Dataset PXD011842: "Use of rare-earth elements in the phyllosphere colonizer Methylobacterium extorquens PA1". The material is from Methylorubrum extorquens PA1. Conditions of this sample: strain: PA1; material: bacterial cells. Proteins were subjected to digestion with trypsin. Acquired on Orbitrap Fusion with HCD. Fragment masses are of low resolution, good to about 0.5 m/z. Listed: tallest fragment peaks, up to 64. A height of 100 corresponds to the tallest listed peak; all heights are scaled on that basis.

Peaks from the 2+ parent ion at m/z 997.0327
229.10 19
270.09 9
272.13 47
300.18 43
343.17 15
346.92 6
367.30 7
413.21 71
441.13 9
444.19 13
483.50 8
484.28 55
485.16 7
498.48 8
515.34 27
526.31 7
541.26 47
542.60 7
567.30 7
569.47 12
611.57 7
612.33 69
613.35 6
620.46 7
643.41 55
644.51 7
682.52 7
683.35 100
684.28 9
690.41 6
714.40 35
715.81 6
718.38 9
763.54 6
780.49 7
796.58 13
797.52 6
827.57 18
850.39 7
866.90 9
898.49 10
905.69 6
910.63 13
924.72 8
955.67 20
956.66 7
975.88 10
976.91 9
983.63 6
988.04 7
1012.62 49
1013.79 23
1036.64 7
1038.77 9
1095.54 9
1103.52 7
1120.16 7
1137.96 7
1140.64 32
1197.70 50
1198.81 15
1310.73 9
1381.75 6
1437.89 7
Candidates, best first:
#1 (+43.01)-AGGALAGAAIGGAGGAIAGAATAPR - high
Modifications: carbamylation on the N-terminus
Molecular formula: C83H141N29O28
Theoretical neutral mass: 1992.0501 Da
Mass error: +0.4 ppm
Bond coverage: 20 of 24
Species: Methylorubrum extorquens
Neutral mass: 1992.051 Da
Order not fixed by the main ion series: A1-G3, G19-A20, P24-R25
Identified fragments: b9 = 683.35, b5 = 413.21, b8 = 612.33, b6 = 484.28, y7 = 643.41, y15 = 1197.70, y12 = 1012.62, b7 = 541.26, y2 = 272.13, b4 = 300.18, y8 = 714.40, y14 = 1140.64, y5 = 515.34, y12 iso1 = 1013.79, y11 = 955.67, b3 = 229.10, y9 = 827.57, y3 = 343.17, y15 iso1 = 1198.81, y4 = 444.19, b12 = 910.63, b10 = 796.58, y10 = 898.49, y16 = 1310.73, b9 iso1 = 684.28, b15 = 1095.54, b6 iso1 = 485.16, y11 iso1 = 956.66, y7 iso1 = 644.51, precursor-H2O++ = 988.04, y17-H2O++ = 682.52, b8 iso1 = 613.35, b10 iso1 = 797.52, y17 = 1381.75